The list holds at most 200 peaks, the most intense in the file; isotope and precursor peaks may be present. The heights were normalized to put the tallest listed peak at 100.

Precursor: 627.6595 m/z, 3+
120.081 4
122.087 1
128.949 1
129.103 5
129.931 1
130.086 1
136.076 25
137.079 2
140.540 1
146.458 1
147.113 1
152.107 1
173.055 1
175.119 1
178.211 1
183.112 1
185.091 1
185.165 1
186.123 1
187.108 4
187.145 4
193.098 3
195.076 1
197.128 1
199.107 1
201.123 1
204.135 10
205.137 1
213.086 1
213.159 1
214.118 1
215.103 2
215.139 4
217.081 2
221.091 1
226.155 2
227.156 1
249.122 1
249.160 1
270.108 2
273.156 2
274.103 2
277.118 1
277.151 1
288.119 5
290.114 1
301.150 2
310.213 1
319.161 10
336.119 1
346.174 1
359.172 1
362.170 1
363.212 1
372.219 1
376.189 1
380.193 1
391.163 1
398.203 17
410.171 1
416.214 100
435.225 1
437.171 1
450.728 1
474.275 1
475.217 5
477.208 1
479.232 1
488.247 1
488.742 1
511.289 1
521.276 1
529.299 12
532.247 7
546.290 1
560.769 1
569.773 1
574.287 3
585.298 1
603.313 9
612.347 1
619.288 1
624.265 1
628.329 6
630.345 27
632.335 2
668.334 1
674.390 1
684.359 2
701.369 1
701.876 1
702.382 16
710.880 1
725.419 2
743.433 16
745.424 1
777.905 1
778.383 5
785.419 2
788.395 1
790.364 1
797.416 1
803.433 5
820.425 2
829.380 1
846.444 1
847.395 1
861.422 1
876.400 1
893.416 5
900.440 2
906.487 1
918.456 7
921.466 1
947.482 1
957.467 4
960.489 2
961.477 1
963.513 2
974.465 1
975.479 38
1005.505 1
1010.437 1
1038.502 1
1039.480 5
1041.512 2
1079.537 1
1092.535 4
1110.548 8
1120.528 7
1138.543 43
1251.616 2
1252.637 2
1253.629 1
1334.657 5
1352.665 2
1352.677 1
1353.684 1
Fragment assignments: y1+ +K (147.11) | y2+ +G (204.14) | y3+ +N[Deamidated] (319.16) | y4+ +P (416.21) | y5+ +I (529.30) | y6+ +T (630.35) | y7+ +L (743.43) | y7++ (372.22) | y8+ +Y (906.49) | y9+ +G (963.51) | b2+ +KP (226.16) | b4+ +TF (474.28) | b5+ +E (603.31) | b6+ +V (702.38) | b7+ +T (803.43) | b8+ +D (918.46) | b9+ +G (975.48) | b9++ (488.25) | b10+ +Y (1138.54) | b10++ (569.77) | b11+ +L (1251.62) | b12+ +T (1352.68) | y1-H2O+ (129.10) | y1-NH3+ (130.09) | y2-H2O+ (186.12) | y2-NH3+ (187.11) | y3-H2O+ (301.15) | y4-H2O+ (398.20) | y7-H2O+ (725.42) | y7-H2O++ (363.21) | b5-H2O+ (585.30) | b7-H2O+ (785.42) | b8-H2O+ (900.44) | b8-H2O++ (450.73) | b9-H2O+ (957.47) | b9-H2O++ (479.23) | b10-H2O+ (1120.53) | b10-H2O++ (560.77) | b12-H2O+ (1334.66) | b12-NH3++ (668.33) | a6+ (674.39) | a9+ (947.48) | a10+ (1110.55) | internal DG (173.06) | internal VT-H2O (183.11) | internal PN[Deamidated]-CO (185.09) | internal LT-CO (187.15) | internal GY-CO (193.10) | internal LT-H2O (197.13) | internal PT (199.11) | internal VT (201.12) | internal PN[Deamidated] (213.09) | internal LT (215.14) | internal TD (217.08) | internal GY (221.09) | internal TF (249.12) | internal PN[Deamidated]G (270.11) | internal TDG (274.10) | internal FE (277.12) | internal DGY (336.12) | internal PTF (346.17) | internal FEV (376.19) | internal GYLT (435.23) | internal PTFE (475.22) | internal PTFEV (574.29) | F immonium (120.08) | Y immonium (136.08) | Y immonium 13C (137.08) | y2+ 13C (205.14) | b2+ 13C (227.16) | b12+ 13C (1353.68)
Top candidate: KPTFEVTDGYLTIPN[Deamidated]GK, probability 99%
Formula: C86H133N19O28 | Theoretical neutral mass: 1879.9567 Da | Intensity explained: 84% | Bonds covered: 14 of 16 | Protein match: Hemolin (LOC113500009, A0A7E5W7H7) | Protein positions: 1162-1178

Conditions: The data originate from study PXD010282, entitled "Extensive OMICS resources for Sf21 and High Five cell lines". The study covers Spodoptera frugiperda and Trichoplusia ni. Conditions of this sample: strain: High Five; material: cells; extract: tryptic peptides, high pH reversed-phase prefractionated; method: MaxQuant Andromeda peak list, HCD FTMS. Proteins were digested with trypsin. The software merged each recognised isotope cluster into one peak at charge 1.